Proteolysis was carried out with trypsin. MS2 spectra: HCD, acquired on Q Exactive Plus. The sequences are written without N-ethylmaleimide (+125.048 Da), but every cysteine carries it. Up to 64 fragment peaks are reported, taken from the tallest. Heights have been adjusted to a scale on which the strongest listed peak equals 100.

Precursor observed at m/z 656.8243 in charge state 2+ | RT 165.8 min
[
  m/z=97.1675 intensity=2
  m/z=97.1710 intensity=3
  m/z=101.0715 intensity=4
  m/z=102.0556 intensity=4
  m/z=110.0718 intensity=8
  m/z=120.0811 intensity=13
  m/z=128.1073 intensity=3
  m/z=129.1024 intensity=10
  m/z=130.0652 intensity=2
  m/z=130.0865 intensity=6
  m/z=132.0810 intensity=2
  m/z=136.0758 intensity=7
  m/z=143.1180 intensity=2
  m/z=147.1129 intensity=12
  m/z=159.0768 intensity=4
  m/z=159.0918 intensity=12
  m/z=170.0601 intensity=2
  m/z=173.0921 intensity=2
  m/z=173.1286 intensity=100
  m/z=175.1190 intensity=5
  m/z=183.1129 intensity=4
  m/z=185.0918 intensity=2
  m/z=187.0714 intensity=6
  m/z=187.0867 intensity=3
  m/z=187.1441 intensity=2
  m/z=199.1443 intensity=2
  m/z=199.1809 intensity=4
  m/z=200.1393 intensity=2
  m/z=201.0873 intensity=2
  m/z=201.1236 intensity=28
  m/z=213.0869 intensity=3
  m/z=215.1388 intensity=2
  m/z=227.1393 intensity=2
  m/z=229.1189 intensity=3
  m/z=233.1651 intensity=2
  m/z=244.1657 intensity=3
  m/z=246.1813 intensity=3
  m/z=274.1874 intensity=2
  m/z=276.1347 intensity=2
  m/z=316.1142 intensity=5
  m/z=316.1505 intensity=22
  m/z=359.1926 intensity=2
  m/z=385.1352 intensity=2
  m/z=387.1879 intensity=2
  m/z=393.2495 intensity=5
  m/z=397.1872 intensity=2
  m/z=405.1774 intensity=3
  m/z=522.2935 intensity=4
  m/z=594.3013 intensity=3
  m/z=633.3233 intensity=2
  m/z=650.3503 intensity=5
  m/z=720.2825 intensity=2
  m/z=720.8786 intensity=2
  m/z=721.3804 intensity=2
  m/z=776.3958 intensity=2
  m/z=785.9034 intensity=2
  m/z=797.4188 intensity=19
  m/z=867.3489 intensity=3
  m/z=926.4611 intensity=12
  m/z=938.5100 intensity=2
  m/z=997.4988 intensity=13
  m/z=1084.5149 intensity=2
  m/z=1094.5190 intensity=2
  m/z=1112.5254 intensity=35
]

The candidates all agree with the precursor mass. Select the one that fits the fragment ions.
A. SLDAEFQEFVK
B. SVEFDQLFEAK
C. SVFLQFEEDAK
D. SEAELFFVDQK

Answer: A

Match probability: 99%
Fragment assignments: a2 at 173.1286; y9 at 1112.5254; b2 at 201.1236; b3 at 316.1505; y6 at 797.4188; y8 at 997.4988; imm(F) at 120.0811; y1 at 147.1129; y7 at 926.4611; y1-H2O at 129.1024; internal-DA at 187.0714; y1-NH3 at 130.0865; y3 at 393.2495; internal-DAE at 316.1142; y5 at 650.3503; y4 at 522.2935; b2-H2O at 183.1129; internal-DA-CO at 159.0768; imm(E) at 102.0556; imm(Q) at 101.0715; internal-LD at 229.1189; y2 at 246.1813; internal-EFQ at 405.1774; b4 at 387.1879; internal-FQ at 276.1347; internal-AE at 201.0873; internal-AE-CO at 173.0921; y9-H2O at 1094.5190; y5-NH3 at 633.3233; a4 at 359.1926